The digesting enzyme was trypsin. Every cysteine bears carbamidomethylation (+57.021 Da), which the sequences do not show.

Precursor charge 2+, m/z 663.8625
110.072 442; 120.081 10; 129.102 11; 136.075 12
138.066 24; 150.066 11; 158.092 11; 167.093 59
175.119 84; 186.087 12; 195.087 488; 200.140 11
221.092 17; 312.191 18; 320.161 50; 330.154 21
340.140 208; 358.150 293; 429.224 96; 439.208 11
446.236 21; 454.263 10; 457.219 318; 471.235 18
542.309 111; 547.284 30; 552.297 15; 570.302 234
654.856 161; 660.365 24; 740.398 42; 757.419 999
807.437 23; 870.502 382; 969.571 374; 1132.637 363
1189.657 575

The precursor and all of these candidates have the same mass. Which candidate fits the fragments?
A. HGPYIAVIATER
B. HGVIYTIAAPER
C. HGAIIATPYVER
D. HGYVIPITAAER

Best fit: D
Totals of matched b and y ions: 5 for A, 6 for B, 4 for C and 13 for D.

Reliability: 99%
Peak labels:
110.07,Imm-H
136.08,Imm-Y
158.09,y_1-17
167.09,a_2
175.12,y_1
195.09,b_2
221.09,int(GY)
312.19,int(PIT)
320.16,int(GYV)
330.15,a_3
340.14,b_3-18
358.15,b_3
429.22,a_4
439.21,b_4-18
446.24,y_4
454.26,int(PITAA)
457.22,b_4
542.31,a_5
547.28,y_5
552.30,b_5-18
570.30,b_5
654.86,prec-18^2
660.37,y_6
740.40,y_7-17
757.42,y_7
870.50,y_8
969.57,y_9
1132.64,y_10
1189.66,y_11